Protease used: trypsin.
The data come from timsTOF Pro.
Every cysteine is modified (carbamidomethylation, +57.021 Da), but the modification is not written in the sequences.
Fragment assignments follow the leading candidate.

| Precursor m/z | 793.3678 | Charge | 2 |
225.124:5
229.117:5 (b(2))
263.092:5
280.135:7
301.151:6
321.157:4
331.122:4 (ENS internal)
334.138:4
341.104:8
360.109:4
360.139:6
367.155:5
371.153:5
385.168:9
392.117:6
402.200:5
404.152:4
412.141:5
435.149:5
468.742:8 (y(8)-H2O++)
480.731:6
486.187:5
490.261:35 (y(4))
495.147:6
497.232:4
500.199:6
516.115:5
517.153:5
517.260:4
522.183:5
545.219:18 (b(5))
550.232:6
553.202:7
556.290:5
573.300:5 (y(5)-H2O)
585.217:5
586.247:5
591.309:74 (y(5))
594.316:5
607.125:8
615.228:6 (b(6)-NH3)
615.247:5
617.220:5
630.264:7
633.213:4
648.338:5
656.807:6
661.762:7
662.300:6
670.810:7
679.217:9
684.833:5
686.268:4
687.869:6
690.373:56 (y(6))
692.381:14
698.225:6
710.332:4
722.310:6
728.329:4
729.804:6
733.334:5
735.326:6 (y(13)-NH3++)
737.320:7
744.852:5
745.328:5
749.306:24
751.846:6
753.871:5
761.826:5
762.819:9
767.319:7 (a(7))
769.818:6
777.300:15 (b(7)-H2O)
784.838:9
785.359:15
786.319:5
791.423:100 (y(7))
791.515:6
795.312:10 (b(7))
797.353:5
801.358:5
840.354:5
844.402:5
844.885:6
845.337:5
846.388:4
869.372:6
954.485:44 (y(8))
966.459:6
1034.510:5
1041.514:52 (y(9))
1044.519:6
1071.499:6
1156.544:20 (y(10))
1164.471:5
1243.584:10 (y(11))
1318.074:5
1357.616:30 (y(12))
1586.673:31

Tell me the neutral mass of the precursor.
Neutral mass: 1584.721 Da; formula: (m/z − 1.00728) × 2.

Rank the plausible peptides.
VENSDSYTVTDVTR (confidence 99%)

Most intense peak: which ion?
The peak at m/z 791.423 is assigned to y(7), which represents the last 7 residues (TVTDVTR), charge 1+.

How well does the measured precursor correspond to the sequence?
We calculate m/z 793.3706, so the error is -3.6 ppm.